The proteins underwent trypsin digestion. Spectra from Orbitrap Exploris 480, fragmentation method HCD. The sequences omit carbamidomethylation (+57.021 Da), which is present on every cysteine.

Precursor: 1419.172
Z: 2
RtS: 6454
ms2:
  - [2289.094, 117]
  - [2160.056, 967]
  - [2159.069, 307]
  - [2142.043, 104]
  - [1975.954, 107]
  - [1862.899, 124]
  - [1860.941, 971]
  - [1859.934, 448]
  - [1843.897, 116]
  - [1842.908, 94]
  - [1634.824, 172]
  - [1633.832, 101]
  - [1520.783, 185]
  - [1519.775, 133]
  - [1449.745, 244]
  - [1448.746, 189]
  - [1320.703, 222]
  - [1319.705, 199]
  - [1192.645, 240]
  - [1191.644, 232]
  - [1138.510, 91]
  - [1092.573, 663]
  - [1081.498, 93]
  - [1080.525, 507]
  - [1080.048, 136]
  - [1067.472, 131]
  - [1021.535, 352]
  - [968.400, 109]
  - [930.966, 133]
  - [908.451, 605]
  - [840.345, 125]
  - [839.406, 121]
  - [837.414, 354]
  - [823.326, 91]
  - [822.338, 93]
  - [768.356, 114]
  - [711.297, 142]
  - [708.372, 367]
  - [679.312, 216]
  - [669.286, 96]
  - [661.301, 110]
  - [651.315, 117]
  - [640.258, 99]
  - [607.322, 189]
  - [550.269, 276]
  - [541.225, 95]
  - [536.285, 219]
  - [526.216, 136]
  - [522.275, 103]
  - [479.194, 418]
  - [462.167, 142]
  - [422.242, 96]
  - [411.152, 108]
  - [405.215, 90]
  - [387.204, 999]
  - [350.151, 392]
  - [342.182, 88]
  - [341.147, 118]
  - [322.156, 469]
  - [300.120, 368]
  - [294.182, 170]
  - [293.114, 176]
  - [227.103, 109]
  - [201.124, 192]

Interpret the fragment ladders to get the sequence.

The neutral mass of the precursor (m/z 1419.172, 2+) is 2836.329 Da.

For the y series, read from the C-terminus and start from water plus a proton (19.018):
y2 294.182: +275.164 = a gap consistent with F + K
y3 422.242: +128.060 = Q
y4 536.285: +114.043 = N
y5 607.322: +71.037 = A
y6 708.372: +101.050 = T
y7 837.414: +129.042 = E
y8 908.451: +71.037 = A
y9 1021.535: +113.084 = L/I
y10 1092.573: +71.038 = A
y11 1191.644: +99.071 = V
y12 1319.705: +128.061 = Q
y13 1448.746: +129.041 = E
y14 1519.775: +71.029 = A
y15 1633.832: +114.057 = N
y17 1859.934: +226.102 = a gap consistent with E + P
Subtract the last y ion from the whole peptide (MH+): 977.40 = an unread stretch

From a start of one proton (1.007), the b ions read from the N-terminal end:
b2 201.124: +200.117 = a gap consistent with L/I + S, or T + V
b3 387.204: +186.080 = W
b4 550.269: +163.065 = Y
b5 679.312: +129.043 = E

Joining the ladders at b 679.312 and y 1859.934: 299.10 = an unread stretch

What the steps support is <200.117>WYE<299.10><226.102>NAEQVALAETANQ<275.164>; they leave the rest open. Read L as L or I.

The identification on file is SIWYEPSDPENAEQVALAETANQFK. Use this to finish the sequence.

200.117: SI, 200.116 by calculation
299.10: PSD, 299.112 by calculation
226.102: PE, 226.095 by calculation
275.164: FK, 275.163 by calculation
Whole peptide: calculated 2836.319 Da, measured 2836.329.

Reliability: 0.99
Fragment matches: 201.124 (b2); 227.103 (internal EP); 293.114 (internal YE); 294.182 (y2); 300.120 (internal PSD); 322.156 (internal WY-CO); 341.147 (internal PEN); 350.151 (internal WY); 387.204 (b3); 405.215 (y3-NH3); 422.242 (y3); 479.194 (internal WYE); 522.275 (a4); 526.216 (internal PSDPE); 536.285 (y4); 541.225 (internal PENAE); 550.269 (b4); 607.322 (y5); 640.258 (internal PSDPEN); 651.315 (a5); 661.301 (b5-H2O); 669.286 (internal PENAEQ); 679.312 (b5); 708.372 (y6); 837.414 (y7); 908.451 (y8); 1021.535 (y9); 1092.573 (y10); 1191.644 (y11); 1192.645 (y11 iso1); 1319.705 (y12); 1320.703 (y12 iso1); 1448.746 (y13); 1449.745 (y13 iso1); 1519.775 (y14); 1520.783 (y14 iso1); 1633.832 (y15); 1634.824 (y15 iso1); 1842.908 (y17-NH3); 1843.897 (y17-NH3 iso1); 1859.934 (y17); 1860.941 (y17 iso1)